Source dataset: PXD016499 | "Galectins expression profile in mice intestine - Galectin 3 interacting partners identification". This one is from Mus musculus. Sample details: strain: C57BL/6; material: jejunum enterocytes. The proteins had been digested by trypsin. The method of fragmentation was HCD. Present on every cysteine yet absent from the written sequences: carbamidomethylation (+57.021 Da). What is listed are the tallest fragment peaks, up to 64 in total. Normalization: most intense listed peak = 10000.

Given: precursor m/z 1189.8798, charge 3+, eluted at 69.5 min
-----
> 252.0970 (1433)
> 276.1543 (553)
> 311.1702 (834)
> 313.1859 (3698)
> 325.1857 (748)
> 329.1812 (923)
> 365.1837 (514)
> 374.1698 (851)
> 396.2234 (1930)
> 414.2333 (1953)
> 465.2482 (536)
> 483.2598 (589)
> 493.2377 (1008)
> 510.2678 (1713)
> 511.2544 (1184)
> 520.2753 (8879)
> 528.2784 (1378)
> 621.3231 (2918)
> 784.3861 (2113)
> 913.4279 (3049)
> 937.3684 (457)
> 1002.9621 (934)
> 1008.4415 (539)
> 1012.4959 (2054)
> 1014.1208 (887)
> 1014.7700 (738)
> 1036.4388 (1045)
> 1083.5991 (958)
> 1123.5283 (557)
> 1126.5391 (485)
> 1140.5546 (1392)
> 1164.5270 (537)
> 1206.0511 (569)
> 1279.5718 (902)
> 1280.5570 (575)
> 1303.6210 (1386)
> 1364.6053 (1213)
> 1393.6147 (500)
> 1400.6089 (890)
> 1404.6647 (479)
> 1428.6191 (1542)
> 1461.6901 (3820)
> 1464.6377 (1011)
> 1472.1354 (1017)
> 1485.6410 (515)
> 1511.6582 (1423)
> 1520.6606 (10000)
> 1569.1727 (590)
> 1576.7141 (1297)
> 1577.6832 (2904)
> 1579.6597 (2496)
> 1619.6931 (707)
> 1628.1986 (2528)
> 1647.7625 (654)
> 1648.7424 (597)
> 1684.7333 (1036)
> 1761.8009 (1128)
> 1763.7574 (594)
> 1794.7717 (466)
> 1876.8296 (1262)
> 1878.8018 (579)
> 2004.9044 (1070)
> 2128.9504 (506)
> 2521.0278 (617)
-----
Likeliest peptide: AQITNPSGASTECFVKDNADGTYQVEYTPFEK (99%)
Chemical formula: C155H231N39O56S
Calculated monoisotopic mass: 3566.6148 Da
Matched intensity: 78%
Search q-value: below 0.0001
Species: Mus musculus
Observed mass: 3566.618 Da
Order taken from the database: A1-I3, G8-A9, S10-E12, C13-F14, P29-F30, E31-K32
Peak assignments:
276.1543 y2
520.2753 y4
621.3231 y5
311.1702 y5++
784.3861 y6
913.4279 y7
1012.4959 y8
1140.5546 y9
1303.6210 y10
1404.6647 y11
1461.6901 y12
1576.7141 y13
1647.7625 y14
1761.8009 y15
1876.8296 y16
2004.9044 y17
1002.9621 y17++
1206.0511 y20++
1364.6053 y23++
1428.6191 y25++
1472.1354 y26++
1520.6606 y27++
1577.6832 y28++
1628.1986 y29++
313.1859 b3
414.2333 b4
528.2784 b5
1464.6377 b14
1123.5283 y9-NH3
1511.6582 y27-H2O++
1569.1727 y28-NH3++
1619.6931 y29-NH3++
396.2234 b4-H2O
510.2678 b5-H2O
511.2544 b5-NH3
329.1812 ITN internal
374.1698 PFE internal